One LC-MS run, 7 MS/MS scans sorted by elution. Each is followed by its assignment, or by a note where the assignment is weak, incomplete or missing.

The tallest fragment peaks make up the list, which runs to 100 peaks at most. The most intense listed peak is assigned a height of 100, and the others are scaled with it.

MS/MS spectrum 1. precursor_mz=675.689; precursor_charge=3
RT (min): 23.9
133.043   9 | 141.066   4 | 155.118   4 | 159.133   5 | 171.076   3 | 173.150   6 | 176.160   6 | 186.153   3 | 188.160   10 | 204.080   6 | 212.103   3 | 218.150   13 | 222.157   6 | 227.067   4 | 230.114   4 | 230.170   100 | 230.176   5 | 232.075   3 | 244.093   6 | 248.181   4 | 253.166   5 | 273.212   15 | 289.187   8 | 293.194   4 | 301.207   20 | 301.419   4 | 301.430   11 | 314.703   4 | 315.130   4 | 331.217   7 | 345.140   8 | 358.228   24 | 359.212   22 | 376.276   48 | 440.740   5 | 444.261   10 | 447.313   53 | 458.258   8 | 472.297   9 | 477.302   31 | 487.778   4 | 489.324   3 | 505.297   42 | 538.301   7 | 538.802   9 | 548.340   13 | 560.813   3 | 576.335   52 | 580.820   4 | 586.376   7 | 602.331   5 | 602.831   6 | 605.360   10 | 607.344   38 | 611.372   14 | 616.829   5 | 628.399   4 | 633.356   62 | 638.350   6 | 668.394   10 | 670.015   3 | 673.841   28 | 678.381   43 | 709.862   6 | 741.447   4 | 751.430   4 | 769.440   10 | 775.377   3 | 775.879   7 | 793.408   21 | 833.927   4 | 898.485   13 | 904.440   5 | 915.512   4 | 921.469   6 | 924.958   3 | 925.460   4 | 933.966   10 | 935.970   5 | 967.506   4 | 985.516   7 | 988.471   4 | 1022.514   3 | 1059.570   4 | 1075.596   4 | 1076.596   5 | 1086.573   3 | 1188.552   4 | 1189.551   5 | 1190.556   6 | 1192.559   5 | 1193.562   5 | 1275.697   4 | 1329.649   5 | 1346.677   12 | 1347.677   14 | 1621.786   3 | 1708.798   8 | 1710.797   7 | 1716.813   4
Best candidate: [TMT6plex]-ELRGTESTQDAC[Carbamidomethyl]AK[TMT6plex] as its M+1 isotope [near certain]
Molecular formula: C77[13C]8H144N22[15N]2O30S
Calculated monoisotopic mass: 2023.0410 Da
Species: Mus musculus
Ions assigned:
133.043	C(cam) immonium
230.170	tag ion
314.703	b3²⁺
315.130	internal QDA
331.217	a1
345.140	internal TQD
359.212	b1
376.276	y1
447.313	y2
458.258	b6²⁺
472.297	b2
607.344	y3
611.372	b3-NH3
628.399	b3
668.394	b4-NH3
673.841	b10²⁺
678.381	y4
769.440	b5-NH3
793.408	y5
898.485	b6-NH3
904.440	y6-NH3
915.512	b6
921.469	y6
985.516	b7-NH3
1022.514	y7
1086.573	b8-NH3
1329.649	b10-NH3
1346.677	b10
1347.677	b10 13C

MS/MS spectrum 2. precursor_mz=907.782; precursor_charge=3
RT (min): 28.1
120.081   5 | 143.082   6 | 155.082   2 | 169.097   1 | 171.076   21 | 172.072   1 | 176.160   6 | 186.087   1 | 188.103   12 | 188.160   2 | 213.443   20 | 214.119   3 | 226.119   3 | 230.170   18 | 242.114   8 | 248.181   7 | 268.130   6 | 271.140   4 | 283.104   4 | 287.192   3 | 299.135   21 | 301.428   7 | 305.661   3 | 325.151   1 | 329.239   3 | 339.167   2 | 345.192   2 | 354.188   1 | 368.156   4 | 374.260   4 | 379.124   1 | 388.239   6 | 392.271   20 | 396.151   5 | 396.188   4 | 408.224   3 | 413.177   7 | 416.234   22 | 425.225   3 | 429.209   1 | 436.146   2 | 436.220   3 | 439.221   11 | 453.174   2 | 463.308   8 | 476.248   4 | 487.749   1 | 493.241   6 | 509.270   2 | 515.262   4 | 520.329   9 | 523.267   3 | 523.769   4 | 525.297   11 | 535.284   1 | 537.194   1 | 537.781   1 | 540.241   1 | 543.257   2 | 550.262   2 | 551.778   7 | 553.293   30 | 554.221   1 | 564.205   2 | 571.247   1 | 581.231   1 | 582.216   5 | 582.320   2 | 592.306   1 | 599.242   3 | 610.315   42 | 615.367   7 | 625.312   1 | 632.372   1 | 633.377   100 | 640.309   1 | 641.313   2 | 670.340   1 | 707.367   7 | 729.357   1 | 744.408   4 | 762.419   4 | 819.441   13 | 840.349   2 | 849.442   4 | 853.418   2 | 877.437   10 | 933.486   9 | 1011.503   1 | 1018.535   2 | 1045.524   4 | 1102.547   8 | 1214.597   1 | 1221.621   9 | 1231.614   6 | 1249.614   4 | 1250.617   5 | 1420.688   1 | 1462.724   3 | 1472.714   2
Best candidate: no peptide assigned

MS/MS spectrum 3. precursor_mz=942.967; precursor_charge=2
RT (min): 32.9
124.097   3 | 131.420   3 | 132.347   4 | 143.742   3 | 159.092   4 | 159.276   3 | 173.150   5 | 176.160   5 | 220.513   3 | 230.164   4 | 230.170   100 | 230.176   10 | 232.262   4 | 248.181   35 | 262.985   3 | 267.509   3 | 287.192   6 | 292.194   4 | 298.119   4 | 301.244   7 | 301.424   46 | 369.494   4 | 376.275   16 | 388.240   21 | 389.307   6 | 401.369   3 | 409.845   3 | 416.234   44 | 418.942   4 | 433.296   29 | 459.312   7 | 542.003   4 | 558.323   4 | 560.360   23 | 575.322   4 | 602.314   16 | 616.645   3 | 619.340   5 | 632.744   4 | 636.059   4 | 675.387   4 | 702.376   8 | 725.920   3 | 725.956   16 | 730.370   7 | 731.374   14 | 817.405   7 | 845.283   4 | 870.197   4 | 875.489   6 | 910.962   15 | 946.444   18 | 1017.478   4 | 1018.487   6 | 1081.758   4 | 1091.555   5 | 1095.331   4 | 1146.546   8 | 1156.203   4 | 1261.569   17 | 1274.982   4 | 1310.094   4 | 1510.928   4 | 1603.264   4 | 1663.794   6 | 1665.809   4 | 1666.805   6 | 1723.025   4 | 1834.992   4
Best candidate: [TMT6plex]-GEWQSEAQDTM[Oxidation]K[TMT6plex] as its M+1 isotope [very likely]
Molecular formula: C74[13C]8H128N18[15N]2O28S
Calculated monoisotopic mass: 1882.9137 Da
Species: Mus musculus
Ions assigned:
159.092	W immonium
230.170	tag ion
287.192	b1
376.275	y1
388.240	a2
416.234	b2
459.312	y2-CH4SO
560.360	y3-CH4SO
602.314	b3
675.387	y4-CH4SO
702.376	a4
730.370	b4
731.374	b4 13C
817.405	b5
946.444	b6
1017.478	b7
1018.487	b7 13C

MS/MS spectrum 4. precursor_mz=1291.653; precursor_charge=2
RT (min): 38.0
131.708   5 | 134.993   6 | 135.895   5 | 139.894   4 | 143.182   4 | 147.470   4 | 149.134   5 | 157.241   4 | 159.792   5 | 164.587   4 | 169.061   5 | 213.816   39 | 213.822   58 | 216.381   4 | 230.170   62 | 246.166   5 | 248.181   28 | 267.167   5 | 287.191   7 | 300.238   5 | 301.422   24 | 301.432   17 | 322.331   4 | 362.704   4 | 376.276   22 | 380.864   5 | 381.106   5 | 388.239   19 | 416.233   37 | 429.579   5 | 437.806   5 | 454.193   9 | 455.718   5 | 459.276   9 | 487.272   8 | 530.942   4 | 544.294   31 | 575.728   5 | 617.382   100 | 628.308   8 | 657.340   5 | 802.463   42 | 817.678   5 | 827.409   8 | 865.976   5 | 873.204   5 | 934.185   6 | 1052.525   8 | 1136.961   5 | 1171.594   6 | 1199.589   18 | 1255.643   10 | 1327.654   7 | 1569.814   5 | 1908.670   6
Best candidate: [TMT6plex]-GEAGP[Oxidation]P[Oxidation]GPAGFAGPP[Oxidation]GADGQP[Oxidation]GAK[TMT6plex] [likely]
Ions assigned:
230.170	tag ion
287.191	b1
376.276	y1
388.239	a2
416.233	b2
454.193	internal PP[Oxidation]GAD
459.276	a3
487.272	b3
544.294	b4
617.382	y4
657.340	b5
802.463	y6
827.409	b7
1052.525	b10
1171.594	a11
1199.589	b11
1255.643	y11
1327.654	b13

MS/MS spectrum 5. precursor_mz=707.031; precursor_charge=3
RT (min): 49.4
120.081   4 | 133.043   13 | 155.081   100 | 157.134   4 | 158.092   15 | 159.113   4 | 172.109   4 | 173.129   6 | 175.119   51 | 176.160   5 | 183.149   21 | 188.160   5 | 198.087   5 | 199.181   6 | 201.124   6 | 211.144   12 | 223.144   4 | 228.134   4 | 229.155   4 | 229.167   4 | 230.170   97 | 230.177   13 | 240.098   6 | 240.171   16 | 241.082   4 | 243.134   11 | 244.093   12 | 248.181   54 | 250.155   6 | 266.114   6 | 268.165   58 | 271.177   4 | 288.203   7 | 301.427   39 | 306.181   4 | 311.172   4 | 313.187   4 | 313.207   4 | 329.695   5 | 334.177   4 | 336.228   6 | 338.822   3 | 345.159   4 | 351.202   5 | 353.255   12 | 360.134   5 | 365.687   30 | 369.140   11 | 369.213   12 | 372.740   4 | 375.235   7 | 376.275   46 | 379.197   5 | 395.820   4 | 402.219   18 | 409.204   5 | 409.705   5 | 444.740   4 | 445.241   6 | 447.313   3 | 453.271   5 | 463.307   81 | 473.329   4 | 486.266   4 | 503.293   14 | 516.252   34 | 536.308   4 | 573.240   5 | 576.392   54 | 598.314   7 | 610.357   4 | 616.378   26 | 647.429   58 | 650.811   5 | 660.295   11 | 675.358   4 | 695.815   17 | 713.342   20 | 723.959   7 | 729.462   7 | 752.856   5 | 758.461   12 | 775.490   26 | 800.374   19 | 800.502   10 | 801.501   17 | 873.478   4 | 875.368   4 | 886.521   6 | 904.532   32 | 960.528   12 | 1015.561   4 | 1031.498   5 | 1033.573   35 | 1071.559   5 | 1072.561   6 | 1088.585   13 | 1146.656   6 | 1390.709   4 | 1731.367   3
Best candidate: [TMT6plex]-GN[Deamidated]RGDSVDQC[Carbamidomethyl]ALIQSIR [near certain]
Molecular formula: C83[13C]4H148N27[15N]O31S
Calculated monoisotopic mass: 2118.0691 Da
Species: Mus musculus
Ions assigned:
133.043	C(cam) immonium
158.092	y1-NH3
175.119	y1
230.170	tag ion
271.177	y2-NH3
288.203	y2
345.159	internal C[Carbamidomethyl]AL
360.134	internal QC[Carbamidomethyl]A
365.687	b5²⁺
375.235	y3
402.219	b2
409.204	b6²⁺
486.266	y4-NH3
503.293	y4
516.252	b8²⁺
598.314	b4-NH3
616.378	y5
660.295	b10²⁺
695.815	b11²⁺
713.342	b5-NH3
729.462	y6
800.374	b6-NH3
800.502	y7
960.528	y8
1031.498	b8
1071.559	y9-NH3
1072.561	y9-NH3 13C
1088.585	y9

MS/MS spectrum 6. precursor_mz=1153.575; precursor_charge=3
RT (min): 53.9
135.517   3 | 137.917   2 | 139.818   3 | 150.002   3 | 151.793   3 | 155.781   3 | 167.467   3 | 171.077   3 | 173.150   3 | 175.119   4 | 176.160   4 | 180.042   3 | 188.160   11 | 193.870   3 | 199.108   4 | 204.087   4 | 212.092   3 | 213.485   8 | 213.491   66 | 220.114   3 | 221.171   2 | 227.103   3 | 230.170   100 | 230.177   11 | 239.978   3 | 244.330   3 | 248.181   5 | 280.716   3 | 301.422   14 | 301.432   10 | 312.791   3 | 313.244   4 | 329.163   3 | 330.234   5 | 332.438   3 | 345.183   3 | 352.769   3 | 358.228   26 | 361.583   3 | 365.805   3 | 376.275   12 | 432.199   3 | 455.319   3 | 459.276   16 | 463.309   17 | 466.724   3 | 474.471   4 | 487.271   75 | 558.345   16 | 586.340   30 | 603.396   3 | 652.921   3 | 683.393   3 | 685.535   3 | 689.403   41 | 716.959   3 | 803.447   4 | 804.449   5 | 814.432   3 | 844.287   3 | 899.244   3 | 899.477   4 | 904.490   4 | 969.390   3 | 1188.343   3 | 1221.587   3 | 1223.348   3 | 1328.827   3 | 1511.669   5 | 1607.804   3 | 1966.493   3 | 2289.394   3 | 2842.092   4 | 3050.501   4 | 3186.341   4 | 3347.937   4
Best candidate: [TMT6plex]-QEVPMC[Carbamidomethyl]TDSESK[TMT6plex]PEVSQYTNPESK[TMT6plex] as its M+1 isotope [very likely]
Molecular formula: C138[13C]12H240N33[15N]3O52S2
Calculated monoisotopic mass: 3456.6997 Da
Species: Mus musculus
Ions assigned:
230.170	tag ion
330.234	a1
358.228	b1
376.275	y1
459.276	a2
463.309	y2
487.271	b2
558.345	a3
586.340	b3
683.393	b4
689.403	y4
803.447	y5
804.449	y5 13C
814.432	b5
904.490	y6
1607.804	y12

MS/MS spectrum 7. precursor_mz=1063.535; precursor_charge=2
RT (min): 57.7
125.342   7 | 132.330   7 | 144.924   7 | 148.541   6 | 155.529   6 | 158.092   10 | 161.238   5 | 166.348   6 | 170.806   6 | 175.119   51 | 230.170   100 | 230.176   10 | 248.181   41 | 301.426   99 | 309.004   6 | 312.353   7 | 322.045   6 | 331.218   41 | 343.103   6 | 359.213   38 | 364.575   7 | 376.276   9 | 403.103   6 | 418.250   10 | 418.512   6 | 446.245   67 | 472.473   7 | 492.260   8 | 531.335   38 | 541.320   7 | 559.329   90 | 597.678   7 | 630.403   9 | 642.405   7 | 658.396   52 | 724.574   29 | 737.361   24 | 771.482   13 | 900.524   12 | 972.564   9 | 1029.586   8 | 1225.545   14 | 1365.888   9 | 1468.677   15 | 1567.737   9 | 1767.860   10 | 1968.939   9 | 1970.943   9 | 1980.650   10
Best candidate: [TMT6plex]-ESLVLEAGSGSEGSTSVMR as its M+1 isotope [near certain]
Molecular formula: C84[13C]4H150N23[15N]O34S
Calculated monoisotopic mass: 2124.0572 Da
Species: Mus musculus
Ions assigned:
158.092	y1-NH3
175.119	y1
230.170	tag ion
331.218	a1
359.213	b1
418.250	a2
446.245	b2
492.260	y4
531.335	a3
541.320	b3-H2O
559.329	b3
630.403	a4
658.396	b4
737.361	y7
771.482	b5
900.524	b6
1225.545	y13

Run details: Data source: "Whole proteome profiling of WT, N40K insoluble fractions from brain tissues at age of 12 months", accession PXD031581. Organism(s): Mus musculus. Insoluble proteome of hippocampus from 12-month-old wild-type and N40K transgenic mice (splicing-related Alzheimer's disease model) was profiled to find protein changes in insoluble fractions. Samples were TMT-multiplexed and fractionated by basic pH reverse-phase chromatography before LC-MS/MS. Cleaved with trypsin. Fragmentation was carried out by HCD, with Q Exactive HF as the instrument.